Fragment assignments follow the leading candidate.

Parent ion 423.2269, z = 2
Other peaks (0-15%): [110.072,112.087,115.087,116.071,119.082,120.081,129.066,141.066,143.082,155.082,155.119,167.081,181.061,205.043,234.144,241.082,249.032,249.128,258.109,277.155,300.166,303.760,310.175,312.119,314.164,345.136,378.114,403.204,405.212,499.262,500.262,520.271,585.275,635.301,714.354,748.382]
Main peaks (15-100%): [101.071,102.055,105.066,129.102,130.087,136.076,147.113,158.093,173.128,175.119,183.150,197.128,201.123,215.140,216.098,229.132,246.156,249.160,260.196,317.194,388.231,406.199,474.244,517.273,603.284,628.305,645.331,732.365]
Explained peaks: 175.119 y1, 246.156 y2, 317.194 y3, 388.231 y4, 517.273 y5, 645.331 y6, 732.365 y7, 201.123 b2, 158.093 y1-NH3, 229.132 y2-NH3, 300.166 y3-NH3, 499.262 y5-H2O, 628.305 y6-NH3, 314.164 y6-H2O++, 714.354 y7-H2O, 173.128 a2, 101.071 immonium Q, 102.055 immonium E, 112.087 immonium R-NH3
Matches:
1. LSQEAAAR	confident, 99%
Molecular formula: C34H60N12O13 | Monoisotopic mass: 844.4403 Da | Error: -1.2 ppm | Bond coverage: 7 of 7 | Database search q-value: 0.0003 | Protein's organism: Drosophila melanogaster | Neutral mass: 844.439 Da | Residues the ladder does not order: none

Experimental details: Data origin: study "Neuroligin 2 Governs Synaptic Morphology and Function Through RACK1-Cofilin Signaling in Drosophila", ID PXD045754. Taxonomy: Drosophila melanogaster. Recorded for this sample: extract: affinity pull-down. Cleaved with trypsin. Peptides were fragmented with HCD and the spectra were recorded on Q Exactive.